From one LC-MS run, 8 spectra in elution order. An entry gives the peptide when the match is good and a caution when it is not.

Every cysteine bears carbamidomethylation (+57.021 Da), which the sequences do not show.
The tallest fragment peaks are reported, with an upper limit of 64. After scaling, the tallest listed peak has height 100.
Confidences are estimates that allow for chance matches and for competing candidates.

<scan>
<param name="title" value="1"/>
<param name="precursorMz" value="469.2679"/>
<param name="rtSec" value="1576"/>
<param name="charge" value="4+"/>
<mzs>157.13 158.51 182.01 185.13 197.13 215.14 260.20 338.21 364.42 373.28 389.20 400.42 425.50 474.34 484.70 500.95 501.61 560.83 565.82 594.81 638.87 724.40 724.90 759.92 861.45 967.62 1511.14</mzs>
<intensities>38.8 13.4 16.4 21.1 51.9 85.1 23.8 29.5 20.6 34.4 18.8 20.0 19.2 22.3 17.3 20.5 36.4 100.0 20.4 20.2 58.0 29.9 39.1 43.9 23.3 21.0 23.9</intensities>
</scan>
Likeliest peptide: EIIAGNGVGPNKDHVLLK
Match probability: 90%
Not ruled out: none in contention
Formula: C83H140N24O25 | Mass error: +0.2 ppm | Bond coverage: 6 of 17 | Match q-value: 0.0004 | Neutral mass: 1873.042 Da
Explained peaks:
* 157.13 = IA-CO internal
* 185.13 = IA internal
* 215.14 = a2
* 260.20 = y2
* 338.21 = b3-H2O
* 373.28 = y3
* 560.83 = y10++
* 638.87 = y12++
* 724.40 = y14++
* 724.90 = y14++ isotope
* 759.92 = y15++

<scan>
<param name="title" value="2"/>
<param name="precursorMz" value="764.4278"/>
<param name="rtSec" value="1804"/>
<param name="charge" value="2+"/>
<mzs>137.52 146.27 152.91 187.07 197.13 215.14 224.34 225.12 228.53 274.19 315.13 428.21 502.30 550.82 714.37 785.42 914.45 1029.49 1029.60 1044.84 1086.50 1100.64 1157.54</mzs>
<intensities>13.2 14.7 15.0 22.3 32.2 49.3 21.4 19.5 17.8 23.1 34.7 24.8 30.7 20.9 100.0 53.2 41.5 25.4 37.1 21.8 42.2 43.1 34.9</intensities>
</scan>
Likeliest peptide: GDAALAKGSDLLGIAR
Match probability: 60%
Not ruled out: none in contention
Neutral mass: 1526.841 Da
Explained peaks:
* 315.13 = b4
* 428.21 = b5
* 550.82 = y11++
* 1029.60 = y10
* 1100.64 = y11
Apparently also in the isolation window: EIEAGDEAPDVEVR/2 at m/z 764.86, with y2 274.19, y4 502.30, y6 714.37, y7 785.42, y8 914.45, y9 1029.49, y10 1086.50, y11 1157.54

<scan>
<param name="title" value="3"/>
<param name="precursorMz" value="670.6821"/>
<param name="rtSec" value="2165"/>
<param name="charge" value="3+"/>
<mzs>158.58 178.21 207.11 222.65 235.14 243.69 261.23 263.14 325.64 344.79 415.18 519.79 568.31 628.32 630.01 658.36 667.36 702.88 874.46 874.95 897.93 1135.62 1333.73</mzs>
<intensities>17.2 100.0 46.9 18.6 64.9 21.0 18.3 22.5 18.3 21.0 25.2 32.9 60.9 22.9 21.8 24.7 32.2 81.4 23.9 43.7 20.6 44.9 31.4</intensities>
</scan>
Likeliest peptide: VYDEVAPTPHDQLGLVTR
Match probability: 90%
Not ruled out: none in contention
Formula: C89H140N24O29 | Mass error: +1.3 ppm | Bond coverage: 5 of 17 | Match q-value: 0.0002 | Neutral mass: 2009.024 Da
Explained peaks:
* 235.14 = a2
* 263.14 = b2
* 415.18 = DEVA internal
* 519.79 = y9++
* 568.31 = y10++
* 658.36 = y12-H2O++
* 667.36 = y12++
* 702.88 = y13++
* 874.46 = y16++
* 1135.62 = y10
* 1333.73 = y12

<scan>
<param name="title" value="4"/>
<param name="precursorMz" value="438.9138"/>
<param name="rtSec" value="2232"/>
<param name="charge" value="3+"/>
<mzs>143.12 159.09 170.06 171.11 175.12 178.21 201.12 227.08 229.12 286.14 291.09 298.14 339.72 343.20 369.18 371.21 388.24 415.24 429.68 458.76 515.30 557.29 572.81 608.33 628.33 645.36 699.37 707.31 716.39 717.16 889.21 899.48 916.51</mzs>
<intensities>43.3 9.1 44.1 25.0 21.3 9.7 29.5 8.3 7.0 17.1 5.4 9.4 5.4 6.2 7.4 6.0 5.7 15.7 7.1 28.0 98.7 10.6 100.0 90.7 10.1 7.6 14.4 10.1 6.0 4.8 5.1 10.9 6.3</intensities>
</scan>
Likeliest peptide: VADISLAAWGRR
Match probability: 99%
Not ruled out: none in contention
Formula: C58H95N19O16 | Mass error: -0.6 ppm | Bond coverage: 9 of 11 | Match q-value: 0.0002 | Neutral mass: 1313.720 Da
Explained peaks:
* 143.12 = a2
* 159.09 = imm. W
* 171.11 = b2
* 175.12 = y1
* 201.12 = IS internal
* 229.12 = DI internal
* 286.14 = b3
* 343.20 = SLAA internal
* 371.21 = y3-NH3
* 388.24 = y3
* 415.24 = y7++
* 458.76 = y8++
* 515.30 = y9++
* 557.29 = y4-NH3
* 572.81 = y10++
* 608.33 = y11++
* 628.33 = y5-NH3
* 645.36 = y5
* 699.37 = y6-NH3
* 716.39 = y6
* 899.48 = y8-NH3
* 916.51 = y8

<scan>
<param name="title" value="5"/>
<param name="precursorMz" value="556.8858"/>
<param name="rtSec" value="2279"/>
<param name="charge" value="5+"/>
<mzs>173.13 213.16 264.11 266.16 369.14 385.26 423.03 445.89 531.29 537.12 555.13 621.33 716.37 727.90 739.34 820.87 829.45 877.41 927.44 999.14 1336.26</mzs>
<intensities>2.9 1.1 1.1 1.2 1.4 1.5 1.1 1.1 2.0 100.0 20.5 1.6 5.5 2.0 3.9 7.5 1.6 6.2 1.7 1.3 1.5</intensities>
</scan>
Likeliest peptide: HKPEYTPHVDTGDYIVVINAEQVR
Match probability: 90%
Not ruled out: none in contention
Formula: C124H190N34O39 | Mass error: -0.1 ppm | Bond coverage: 7 of 23 | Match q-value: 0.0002 | Neutral mass: 2779.393 Da
Explained peaks:
* 266.16 = b2
* 531.29 = y4
* 716.37 = y6
* 739.34 = b13++
* 820.87 = b14++
* 829.45 = y7
* 877.41 = b15++

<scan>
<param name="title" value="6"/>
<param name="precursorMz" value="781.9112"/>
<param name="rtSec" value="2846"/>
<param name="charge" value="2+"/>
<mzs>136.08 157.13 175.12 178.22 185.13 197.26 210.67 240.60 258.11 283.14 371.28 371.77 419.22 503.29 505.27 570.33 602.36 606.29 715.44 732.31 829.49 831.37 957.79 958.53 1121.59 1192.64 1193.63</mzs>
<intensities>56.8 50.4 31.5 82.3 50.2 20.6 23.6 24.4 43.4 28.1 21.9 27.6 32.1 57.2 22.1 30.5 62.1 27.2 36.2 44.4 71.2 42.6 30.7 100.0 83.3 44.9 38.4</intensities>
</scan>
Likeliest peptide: ALGEAYENLVQTVR
Match probability: 99%
Not ruled out: none in contention
Formula: C68H111N19O23 | Mass error: -1.4 ppm | Bond coverage: 8 of 13 | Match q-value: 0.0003 | Neutral mass: 1561.808 Da
Explained peaks:
* 136.08 = imm. Y
* 157.13 = a2
* 175.12 = y1
* 185.13 = b2
* 258.11 = GEA internal
* 503.29 = y4
* 602.36 = y5
* 715.44 = y6
* 829.49 = y7
* 958.53 = y8
* 1121.59 = y9

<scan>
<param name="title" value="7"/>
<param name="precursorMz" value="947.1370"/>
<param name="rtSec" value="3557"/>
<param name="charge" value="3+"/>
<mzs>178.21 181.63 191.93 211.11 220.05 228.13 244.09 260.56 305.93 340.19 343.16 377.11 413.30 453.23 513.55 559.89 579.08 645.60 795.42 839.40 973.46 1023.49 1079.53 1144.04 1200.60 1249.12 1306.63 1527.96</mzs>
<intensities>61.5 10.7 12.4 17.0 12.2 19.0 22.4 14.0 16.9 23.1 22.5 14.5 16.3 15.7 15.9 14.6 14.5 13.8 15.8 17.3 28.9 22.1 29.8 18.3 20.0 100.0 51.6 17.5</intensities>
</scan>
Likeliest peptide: VQDPLEIVGLRDTTTTTCTGVEMFR
Match probability: 90%
Not ruled out: none in contention
Formula: C120H199N33O42S2 | Mass error: -0.0 ppm | Bond coverage: 9 of 24 | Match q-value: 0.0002 | Neutral mass: 2838.389 Da
Explained peaks:
* 211.11 = b2-NH3
* 228.13 = b2
* 244.09 = QD internal
* 340.19 = PLE internal
* 343.16 = b3
* 453.23 = y3
* 795.42 = b7
* 839.40 = y7
* 973.46 = y17++
* 1079.53 = y19++
* 1144.04 = y20++
* 1200.60 = y21++
* 1249.12 = y22++
* 1306.63 = y23++

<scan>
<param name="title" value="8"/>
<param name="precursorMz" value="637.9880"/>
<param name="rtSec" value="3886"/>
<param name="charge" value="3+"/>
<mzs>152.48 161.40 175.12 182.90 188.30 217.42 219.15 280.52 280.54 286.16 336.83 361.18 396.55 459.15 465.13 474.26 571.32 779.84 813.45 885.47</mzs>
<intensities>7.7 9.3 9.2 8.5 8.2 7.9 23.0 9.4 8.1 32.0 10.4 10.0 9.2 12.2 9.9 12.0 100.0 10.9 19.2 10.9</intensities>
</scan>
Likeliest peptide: FVEFYGDGLAELPLADR
Match probability: 90%
Not ruled out: none in contention
Formula: C89H130N20O27 | Mass error: +0.4 ppm | Bond coverage: 5 of 16 | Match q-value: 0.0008 | Neutral mass: 1910.942 Da
Explained peaks:
* 175.12 = y1
* 219.15 = a2
* 286.16 = y5++
* 361.18 = y3
* 474.26 = y4
* 571.32 = y5
* 813.45 = y7

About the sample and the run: The enzyme used for digestion was trypsin. The measurements used Orbitrap Fusion Lumos as the mass spectrometer and HCD for fragmentation.